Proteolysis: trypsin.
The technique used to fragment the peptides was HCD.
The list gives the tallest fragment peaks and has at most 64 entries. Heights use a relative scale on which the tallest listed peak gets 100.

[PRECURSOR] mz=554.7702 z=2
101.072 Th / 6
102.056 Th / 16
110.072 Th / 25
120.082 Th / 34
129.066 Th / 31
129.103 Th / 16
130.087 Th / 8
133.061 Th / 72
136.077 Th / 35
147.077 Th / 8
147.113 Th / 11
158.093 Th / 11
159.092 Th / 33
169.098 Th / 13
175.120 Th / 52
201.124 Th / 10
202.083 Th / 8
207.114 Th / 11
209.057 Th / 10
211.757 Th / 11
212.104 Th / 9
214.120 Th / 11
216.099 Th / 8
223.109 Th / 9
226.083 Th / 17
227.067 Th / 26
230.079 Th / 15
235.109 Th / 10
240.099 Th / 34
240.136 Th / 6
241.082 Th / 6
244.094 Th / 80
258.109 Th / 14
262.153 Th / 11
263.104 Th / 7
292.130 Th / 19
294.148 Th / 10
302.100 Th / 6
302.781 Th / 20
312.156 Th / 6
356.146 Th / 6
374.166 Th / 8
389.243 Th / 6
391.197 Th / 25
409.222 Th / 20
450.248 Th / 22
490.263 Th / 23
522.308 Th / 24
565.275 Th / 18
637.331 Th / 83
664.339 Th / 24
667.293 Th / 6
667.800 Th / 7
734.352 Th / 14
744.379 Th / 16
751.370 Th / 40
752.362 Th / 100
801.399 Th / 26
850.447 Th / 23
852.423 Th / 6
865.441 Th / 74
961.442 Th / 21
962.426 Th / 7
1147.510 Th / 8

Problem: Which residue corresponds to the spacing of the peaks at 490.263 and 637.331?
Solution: That is a gap of 147.068, so it matches phenylalanine (F) (residue mass 147.068).

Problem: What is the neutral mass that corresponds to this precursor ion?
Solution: 1107.526 Da, where the mass equals 2 times (m/z − 1.00728).

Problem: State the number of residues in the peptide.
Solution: Its length is 9 residues.

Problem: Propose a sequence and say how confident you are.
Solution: DQLDFVSER
Reliability: confident
Runners-up: nothing close

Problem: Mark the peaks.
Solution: {"101.07": "Imm-Q", "102.06": "Imm-E", "120.08": "Imm-F", "158.09": "y1-NH3", "175.12": "y1", "216.10": "a2", "226.08": "b2-H2O", "227.07": "b2-NH3", "235.11": "internal-DF-CO", "244.09": "b2", "263.10": "internal-DF", "374.17": "y3-NH3", "391.20": "y3", "490.26": "y4", "637.33": "y5", "734.35": "y6-H2O", "752.36": "y6", "865.44": "y7"}

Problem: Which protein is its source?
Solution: Dmx-like 2 (Dmxl2, F1M3W5, Rattus norvegicus), residues 1923 to 1931.

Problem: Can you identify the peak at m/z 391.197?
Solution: That's y3 at m/z 391.197, in other words the last 3 residues (SER), charge 1+.

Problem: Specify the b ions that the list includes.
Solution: b2.

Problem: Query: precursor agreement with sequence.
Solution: The calculated m/z equals 554.7671; accordingly, the error equals +5.6 ppm.